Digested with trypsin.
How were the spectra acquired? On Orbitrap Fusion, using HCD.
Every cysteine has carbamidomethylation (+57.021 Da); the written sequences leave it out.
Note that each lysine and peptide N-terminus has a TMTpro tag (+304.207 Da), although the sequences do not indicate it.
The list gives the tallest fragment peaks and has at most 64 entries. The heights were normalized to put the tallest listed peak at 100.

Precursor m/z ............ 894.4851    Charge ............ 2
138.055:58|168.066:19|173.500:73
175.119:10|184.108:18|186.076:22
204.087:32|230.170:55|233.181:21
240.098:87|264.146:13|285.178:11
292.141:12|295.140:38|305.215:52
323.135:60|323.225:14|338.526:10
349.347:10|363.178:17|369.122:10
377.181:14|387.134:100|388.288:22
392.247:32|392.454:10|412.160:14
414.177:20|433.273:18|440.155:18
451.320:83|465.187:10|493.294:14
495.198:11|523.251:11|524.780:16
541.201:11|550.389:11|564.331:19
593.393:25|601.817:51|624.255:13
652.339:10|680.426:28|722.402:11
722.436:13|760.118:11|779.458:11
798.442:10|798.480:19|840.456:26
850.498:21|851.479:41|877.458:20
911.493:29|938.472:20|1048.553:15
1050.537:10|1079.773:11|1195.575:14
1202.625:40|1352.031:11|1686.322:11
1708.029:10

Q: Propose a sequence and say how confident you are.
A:
  STAGTTDAGEAAK: 99%

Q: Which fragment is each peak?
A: y1 451.320, whole tag 305.215, b1 392.247, y3 593.393, y6 850.498, b7 938.472, b3 564.331, y8-H2O++ 524.780, y8-H2O 1048.553, b2 493.294, b10 1195.575, y4 722.436, b5 722.402, y5 779.458

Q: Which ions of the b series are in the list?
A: b1, b2, b3, b5, b7 and b10.

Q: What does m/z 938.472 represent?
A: At m/z 938.472 the ion is b7, which denotes the first 7 residues (STAGTTD), charge 1+.

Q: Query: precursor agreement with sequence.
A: From the calculated m/z, 894.4852, an error of -0.1 ppm follows.

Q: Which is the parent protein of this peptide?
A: MAP7 domain-containing protein 2 (Map7d2, D4A4L4), residues 423 to 435.